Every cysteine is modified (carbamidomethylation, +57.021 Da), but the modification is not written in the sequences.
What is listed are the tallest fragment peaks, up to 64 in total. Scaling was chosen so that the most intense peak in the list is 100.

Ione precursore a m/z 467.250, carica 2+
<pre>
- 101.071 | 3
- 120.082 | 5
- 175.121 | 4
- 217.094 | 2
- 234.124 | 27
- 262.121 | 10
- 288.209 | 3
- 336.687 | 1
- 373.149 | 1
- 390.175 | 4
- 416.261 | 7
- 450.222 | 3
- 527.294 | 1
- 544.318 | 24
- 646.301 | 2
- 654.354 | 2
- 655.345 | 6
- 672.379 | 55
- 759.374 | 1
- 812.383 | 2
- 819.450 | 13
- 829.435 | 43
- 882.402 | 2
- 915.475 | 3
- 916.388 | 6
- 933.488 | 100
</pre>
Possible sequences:
1. NFQQQLR [99%]
Cleavages seen: 6 of 6
Fragment matches: 933.488 is precursor, 672.379 is y5, 234.124 is a2, 544.318 is y4, 819.450 is y6, 262.121 is b2, 416.261 is y3, 655.345 is y5-NH3, 120.082 is F immonium, 175.121 is y1, 390.175 is b3, 101.071 is Q immonium, 646.301 is b5, 373.149 is b3-NH3, 527.294 is y4-NH3, 759.374 is b6, 336.687 is y5++

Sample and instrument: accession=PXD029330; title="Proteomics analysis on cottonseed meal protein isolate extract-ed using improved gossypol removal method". The material is from Gossypium hirsutum. Experimental condition: material: cottonseed meal protein isolate; treatment: gossypol removal (phosphoric acid in ethanol). Protease for the digest: trypsin. Data were collected on TripleTOF 6600.